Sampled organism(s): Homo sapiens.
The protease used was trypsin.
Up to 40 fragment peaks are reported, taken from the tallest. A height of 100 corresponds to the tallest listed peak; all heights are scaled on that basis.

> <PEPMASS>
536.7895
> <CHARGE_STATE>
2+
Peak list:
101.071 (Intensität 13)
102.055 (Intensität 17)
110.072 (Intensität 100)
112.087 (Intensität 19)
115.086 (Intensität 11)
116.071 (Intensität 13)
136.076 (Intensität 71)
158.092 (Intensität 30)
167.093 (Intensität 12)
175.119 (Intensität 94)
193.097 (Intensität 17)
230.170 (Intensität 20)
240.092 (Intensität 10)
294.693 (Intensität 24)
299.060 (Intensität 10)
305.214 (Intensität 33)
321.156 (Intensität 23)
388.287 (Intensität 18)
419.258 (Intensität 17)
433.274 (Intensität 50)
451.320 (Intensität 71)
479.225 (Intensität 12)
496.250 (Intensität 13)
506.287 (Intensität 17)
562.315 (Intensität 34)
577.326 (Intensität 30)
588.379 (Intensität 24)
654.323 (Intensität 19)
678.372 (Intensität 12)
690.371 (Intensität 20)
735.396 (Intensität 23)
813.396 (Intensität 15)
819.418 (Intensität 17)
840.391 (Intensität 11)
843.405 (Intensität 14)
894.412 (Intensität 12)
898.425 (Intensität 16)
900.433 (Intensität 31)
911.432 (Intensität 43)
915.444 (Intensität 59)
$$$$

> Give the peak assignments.
  175.12 y1
  496.25 y4
  654.32 y6
  419.26 b1
  506.29 b2
  577.33 b3
  678.37 b4
  735.40 b5
  158.09 y1-NH3
  321.16 y2-NH3
  479.23 y4-NH3
  112.09 imm(R-NH3)
  136.08 imm(Y)
  305.21 intact tag

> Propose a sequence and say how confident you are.
#1 [TMTpro]-NSATGYR [0.99]

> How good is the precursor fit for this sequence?
Calculated m/z 536.7890 implies an error of +1.0 ppm.